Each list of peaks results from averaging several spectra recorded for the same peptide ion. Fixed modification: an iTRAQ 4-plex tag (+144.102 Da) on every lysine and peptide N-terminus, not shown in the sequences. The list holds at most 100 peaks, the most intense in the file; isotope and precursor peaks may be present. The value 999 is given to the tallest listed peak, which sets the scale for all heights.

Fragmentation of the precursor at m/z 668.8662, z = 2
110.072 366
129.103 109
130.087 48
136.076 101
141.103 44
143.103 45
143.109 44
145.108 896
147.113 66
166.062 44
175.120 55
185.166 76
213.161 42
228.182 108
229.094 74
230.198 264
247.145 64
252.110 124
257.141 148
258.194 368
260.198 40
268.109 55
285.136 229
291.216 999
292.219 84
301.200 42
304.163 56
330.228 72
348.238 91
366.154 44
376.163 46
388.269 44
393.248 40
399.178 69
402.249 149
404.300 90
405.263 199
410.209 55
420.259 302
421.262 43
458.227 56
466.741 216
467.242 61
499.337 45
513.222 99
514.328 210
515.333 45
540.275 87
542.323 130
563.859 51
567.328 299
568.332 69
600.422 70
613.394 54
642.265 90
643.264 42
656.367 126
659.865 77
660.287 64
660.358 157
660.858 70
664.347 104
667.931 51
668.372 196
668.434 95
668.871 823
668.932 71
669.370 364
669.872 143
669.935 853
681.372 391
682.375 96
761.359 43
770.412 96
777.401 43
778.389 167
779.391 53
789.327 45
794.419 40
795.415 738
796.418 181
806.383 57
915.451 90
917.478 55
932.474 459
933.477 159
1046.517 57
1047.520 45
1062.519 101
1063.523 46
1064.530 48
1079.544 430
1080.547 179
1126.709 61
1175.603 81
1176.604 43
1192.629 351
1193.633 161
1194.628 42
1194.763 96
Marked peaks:
291.216 → y1+
420.259 → y2+
567.328 → y3+
681.372 → y4+
795.415 → y5+
932.474 → y6+
466.741 → y6++
1079.544 → y7+
540.275 → y7++
258.194 → b1+
405.263 → b2+
542.323 → b3+
656.367 → b4+
770.412 → b5+
917.478 → b6+
1046.517 → b7+
402.249 → y2-H2O+
664.347 → y4-NH3+
777.401 → y5-H2O+
778.389 → y5-NH3+
915.451 → y6-NH3+
458.227 → y6-NH3++
1062.519 → y7-NH3+
230.198 → a1+
514.328 → a3+
659.865 → parent-H2O++
660.358 → parent-NH3++
668.871 → parent++
229.094 → internal-NN
252.110 → internal-HN
257.141 → internal-FH-CO
285.136 → internal-FH
366.154 → internal-HNN
376.163 → internal-NNF
399.178 → internal-FHN
513.222 → internal-FHNN
110.072 → imm H
145.108 → tag ion
292.219 → y1+ isotope
421.262 → y2+ isotope
467.242 → y6++ isotope
515.333 → a3+ isotope
568.332 → y3+ isotope
660.858 → parent-NH3++ isotope
669.370 → parent++ isotope
669.872 → parent++ 2nd isotope
682.375 → y4+ isotope
779.391 → y5-NH3+ isotope
796.418 → y5+ isotope
933.477 → y6+ isotope
1047.520 → b7+ isotope
1063.523 → y7-NH3+ isotope
1064.530 → y7-NH3+ 2nd isotope
1080.547 → y7+ isotope
Proposed sequence: IFHNNFEK - 0.99
Molecular formula: C57[13C]6H93N15[15N]2O15; Backbone bonds with an ion: 7 of 7

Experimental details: The sample was sourced from Plasmodium falciparum. Fragmentation used: HCD.